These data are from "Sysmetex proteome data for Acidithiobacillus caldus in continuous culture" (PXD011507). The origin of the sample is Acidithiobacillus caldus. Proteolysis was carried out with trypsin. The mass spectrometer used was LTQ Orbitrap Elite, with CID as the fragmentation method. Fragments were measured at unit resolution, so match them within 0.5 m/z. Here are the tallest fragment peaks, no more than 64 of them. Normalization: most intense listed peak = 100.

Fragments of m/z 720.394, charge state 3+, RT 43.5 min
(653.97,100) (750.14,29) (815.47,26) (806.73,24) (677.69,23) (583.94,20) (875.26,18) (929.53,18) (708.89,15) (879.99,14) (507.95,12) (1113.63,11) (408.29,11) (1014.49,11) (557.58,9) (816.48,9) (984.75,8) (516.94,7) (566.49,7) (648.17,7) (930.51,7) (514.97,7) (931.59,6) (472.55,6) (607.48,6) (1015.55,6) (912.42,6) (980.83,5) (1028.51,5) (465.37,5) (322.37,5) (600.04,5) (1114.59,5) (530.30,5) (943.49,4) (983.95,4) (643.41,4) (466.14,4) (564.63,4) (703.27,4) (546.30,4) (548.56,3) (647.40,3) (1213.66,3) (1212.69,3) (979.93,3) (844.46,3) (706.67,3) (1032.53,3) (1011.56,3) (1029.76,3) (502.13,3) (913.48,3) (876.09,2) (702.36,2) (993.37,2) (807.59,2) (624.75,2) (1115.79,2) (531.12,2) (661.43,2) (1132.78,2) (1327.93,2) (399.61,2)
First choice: EAPIHISNVAVVNPATGKADR
Confidence: 0.99
Other possibilities: none found
Share of listed intensity explained: 74%
Cleavages seen: 13 of 20
From protein: Large ribosomal subunit protein uL24 (rplX, A0A1E7YQM7)
Species: Acidithiobacillus caldus
Peaks accounted for: 653.97: y19+++ | 750.14: y15++ | 815.47: y8 | 806.73: y16++ | 677.69: y20+++ | 583.94: y17+++ | 875.26: y17++ | 929.53: y9 | 507.95: b10-H2O++ | 1113.63: b11-H2O | 408.29: y8++ | 1014.49: b10-H2O | 557.58: b11-H2O++ | 816.48: y8 iso1 | 516.94: b10++ | 566.49: b11++ | 930.51: y9 iso1 | 514.97: y10++ | 912.42: y9-NH3 | 1028.51: y10 | 600.04: y12++ | 530.30: b5-H2O | 943.49: b9-H2O | 643.41: b6-H2O | 546.30: y5 | 647.40: y6 | 1212.69: b12-H2O | 844.46: b8-H2O | 706.67: y14++ | 1032.53: b10 | 913.48: y9-NH3 iso1 | 661.43: b6